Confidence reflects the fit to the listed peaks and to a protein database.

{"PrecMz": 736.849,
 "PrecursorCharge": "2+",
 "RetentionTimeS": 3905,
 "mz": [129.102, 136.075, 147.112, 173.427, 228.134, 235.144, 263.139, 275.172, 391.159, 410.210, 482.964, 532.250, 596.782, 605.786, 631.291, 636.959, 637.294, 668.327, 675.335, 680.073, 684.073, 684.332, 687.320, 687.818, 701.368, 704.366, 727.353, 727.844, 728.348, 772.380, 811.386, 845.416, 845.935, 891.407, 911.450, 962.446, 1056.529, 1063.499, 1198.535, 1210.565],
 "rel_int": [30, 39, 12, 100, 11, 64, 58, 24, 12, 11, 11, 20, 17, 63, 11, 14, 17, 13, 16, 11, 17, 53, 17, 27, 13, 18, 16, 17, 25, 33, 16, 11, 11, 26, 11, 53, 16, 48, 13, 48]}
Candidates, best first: {"VYFTADEAK[Carboxymethyl]DAGK": "moderate"}
Explained peaks: 129.102: y1-H2O; 136.075: imm Y; 147.112: y1; 235.144: a2; 263.139: b2; 275.172: y3; 410.210: b3; 532.250: y10^2; 596.782: y11-H2O^2; 605.786: y11^2; 687.320: y12^2; 687.818: y12^2 13C; 727.844: precursor-H2O^2; 728.348: precursor-NH3^2; 891.407: y8; 962.446: y9; 1063.499: y10; 1198.535: b10; 1210.565: y11

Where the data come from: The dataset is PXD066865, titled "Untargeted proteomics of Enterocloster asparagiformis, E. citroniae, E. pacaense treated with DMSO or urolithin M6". Sample conditions: material: cell lysate; treatment: vehicle (DMSO); time: 4 h. Enzyme: trypsin. Source instrument: Orbitrap Fusion.